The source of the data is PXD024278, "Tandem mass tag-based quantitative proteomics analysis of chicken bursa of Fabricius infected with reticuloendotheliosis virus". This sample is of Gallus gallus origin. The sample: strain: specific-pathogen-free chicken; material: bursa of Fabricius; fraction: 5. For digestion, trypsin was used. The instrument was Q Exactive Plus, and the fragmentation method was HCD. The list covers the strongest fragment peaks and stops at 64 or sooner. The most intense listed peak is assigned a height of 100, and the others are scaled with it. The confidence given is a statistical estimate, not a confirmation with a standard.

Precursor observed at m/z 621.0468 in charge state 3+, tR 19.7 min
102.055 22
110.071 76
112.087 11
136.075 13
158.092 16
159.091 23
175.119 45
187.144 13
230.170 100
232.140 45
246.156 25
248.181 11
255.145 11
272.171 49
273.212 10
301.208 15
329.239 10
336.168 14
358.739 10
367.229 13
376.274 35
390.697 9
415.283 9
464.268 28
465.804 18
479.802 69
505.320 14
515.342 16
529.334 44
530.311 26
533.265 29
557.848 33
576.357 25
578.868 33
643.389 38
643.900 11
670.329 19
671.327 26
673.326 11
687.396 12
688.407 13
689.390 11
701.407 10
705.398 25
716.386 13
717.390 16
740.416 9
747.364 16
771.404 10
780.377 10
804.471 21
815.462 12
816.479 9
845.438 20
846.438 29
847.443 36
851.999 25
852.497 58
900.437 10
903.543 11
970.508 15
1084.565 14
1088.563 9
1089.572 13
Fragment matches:
ion	m/z
imm E	102.055
cleaved tag	230.170
b2^2	358.739
y1	376.274
b3^2	415.283
b4^2	479.802
y2	505.320
b5^2	529.334
y3	576.357
b6^2	578.868
b7^2	643.389
y4-H2O	687.396
y4	705.398
y5	804.471
y6	903.543
Plausible peptides:
#1 [TMT6plex]-EK[TMT6plex]LEVVEAEK[TMT6plex] [almost certain]
Modified residues: a TMT 6/10/11-plex tag on the N-terminus, a TMT 6/10/11-plex tag on K2 and a TMT 6/10/11-plex tag on K10
Monoisotopic mass: 1860.1177 Da
Error: +0.5 ppm
Intensity explained: 32%
Bonds covered: 8 of 9
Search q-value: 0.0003
Residues whose order the peaks leave open: E1-K2